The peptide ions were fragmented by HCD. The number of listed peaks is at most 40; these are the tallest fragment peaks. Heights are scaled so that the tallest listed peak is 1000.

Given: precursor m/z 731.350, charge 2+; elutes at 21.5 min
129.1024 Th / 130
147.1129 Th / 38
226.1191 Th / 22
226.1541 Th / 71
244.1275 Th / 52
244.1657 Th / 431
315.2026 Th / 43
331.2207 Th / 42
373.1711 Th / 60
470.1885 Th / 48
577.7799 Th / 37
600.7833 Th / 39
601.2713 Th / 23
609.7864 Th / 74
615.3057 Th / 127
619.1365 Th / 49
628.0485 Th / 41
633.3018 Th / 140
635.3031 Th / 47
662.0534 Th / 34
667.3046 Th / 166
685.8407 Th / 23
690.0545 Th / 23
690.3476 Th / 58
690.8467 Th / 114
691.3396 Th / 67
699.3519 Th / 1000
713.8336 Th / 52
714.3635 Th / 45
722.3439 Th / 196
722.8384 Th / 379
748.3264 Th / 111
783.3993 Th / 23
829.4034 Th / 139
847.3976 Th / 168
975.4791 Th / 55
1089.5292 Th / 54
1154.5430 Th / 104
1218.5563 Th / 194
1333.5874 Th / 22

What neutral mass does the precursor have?
Using (m/z − 1.00728) × 2, the mass is 1460.685 Da.

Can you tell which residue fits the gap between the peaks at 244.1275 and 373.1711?
Difference 129.0436, in line with glutamate (E) (residue mass 129.0426).

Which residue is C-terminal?
Lysine (K)

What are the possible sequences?
KDENKVDGM[Oxidation]NAPK [high, 90%]

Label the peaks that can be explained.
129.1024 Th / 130 y1-18
147.1129 Th / 38 y1
226.1191 Th / 22 b2-18
226.1541 Th / 71 y2-18
244.1275 Th / 52 b2
244.1657 Th / 431 y2
315.2026 Th / 43 y3
331.2207 Th / 42 ?
373.1711 Th / 60 b3
470.1885 Th / 48 b4-17
577.7799 Th / 37 ?
600.7833 Th / 39 y11-18^2
601.2713 Th / 23 ?
609.7864 Th / 74 ?
615.3057 Th / 127 b5
619.1365 Th / 49 ?
628.0485 Th / 41 ?
633.3018 Th / 140 y6
635.3031 Th / 47 y12-64^2
662.0534 Th / 34 ?
667.3046 Th / 166 y12^2
685.8407 Th / 23 ?
690.0545 Th / 23 ?
690.3476 Th / 58 ?
690.8467 Th / 114 ?
691.3396 Th / 67 ?
699.3519 Th / 1000 precursor-64^2
713.8336 Th / 52 ?
714.3635 Th / 45 ?
722.3439 Th / 196 precursor-18^2
722.8384 Th / 379 precursor-17^2
748.3264 Th / 111 y7
783.3993 Th / 23 y8-64
829.4034 Th / 139 b7
847.3976 Th / 168 y8
975.4791 Th / 55 y9
1089.5292 Th / 54 y10
1154.5430 Th / 104 b11-64
1218.5563 Th / 194 b11
1333.5874 Th / 22 y12

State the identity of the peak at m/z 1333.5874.
The m/z 1333.5874 peak is y12, meaning the last 12 residues (DENKVDGMNAPK), charge 1+.

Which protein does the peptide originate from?
Eukaryotic translation initiation factor 4B (EIF4B, P23588), residues 525 to 537.

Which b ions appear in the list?
b2, b3, b5, b7 and b11.

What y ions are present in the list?
y1, y2, y3, y6, y7, y8, y9, y10 and y12.